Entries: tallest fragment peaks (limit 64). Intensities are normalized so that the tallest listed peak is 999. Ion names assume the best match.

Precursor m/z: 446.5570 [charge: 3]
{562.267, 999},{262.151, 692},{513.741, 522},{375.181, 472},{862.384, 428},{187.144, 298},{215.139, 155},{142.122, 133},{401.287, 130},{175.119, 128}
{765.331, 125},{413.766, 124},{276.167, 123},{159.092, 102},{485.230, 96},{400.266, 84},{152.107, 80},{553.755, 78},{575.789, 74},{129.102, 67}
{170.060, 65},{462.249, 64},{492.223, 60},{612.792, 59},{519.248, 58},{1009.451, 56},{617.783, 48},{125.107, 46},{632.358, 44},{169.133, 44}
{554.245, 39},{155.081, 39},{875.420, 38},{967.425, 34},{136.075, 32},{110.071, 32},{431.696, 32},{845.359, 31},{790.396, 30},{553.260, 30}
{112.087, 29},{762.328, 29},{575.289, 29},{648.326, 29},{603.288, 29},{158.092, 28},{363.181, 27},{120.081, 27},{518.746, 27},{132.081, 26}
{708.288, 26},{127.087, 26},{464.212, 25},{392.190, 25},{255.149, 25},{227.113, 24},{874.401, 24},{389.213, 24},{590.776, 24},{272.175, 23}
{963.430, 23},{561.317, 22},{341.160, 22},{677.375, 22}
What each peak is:
175.119,y1
262.151,y2
464.212,y4
392.190,y6 2+
485.230,y7 2+
513.741,y8 2+
562.267,y9 2+
375.181,y9 3+
612.792,y10 2+
215.139,b2
158.092,y1-NH3
603.288,y5-NH3
1009.451,y8-NH3
553.260,y9-H2O 2+
553.755,y9-NH3 2+
187.144,a2
127.087,PG-CO internal
155.081,PG internal
341.160,PGW internal
112.087,imm(R-NH3)
136.075,imm(Y)
159.092,imm(W)
Putative peptide: LTPGWYRSDSR - almost certain, 99%
Molecular formula: C59H88N18O18
Theoretical neutral mass: 1336.6524 Da
Share of listed intensity explained: 62%
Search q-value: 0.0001
Neutral mass: 1336.649 Da

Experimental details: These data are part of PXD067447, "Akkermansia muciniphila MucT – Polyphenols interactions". The sample comes from Akkermansia muciniphila ATCC BAA-835. Conditions of this sample: strain: MucT (ATCC BAA-835); material: cells; medium: basal medium; treatment: vehicle control; time: 21 h. Digestion: trypsin. The measurements used Orbitrap Exploris 480 as the mass spectrometer and HCD for fragmentation.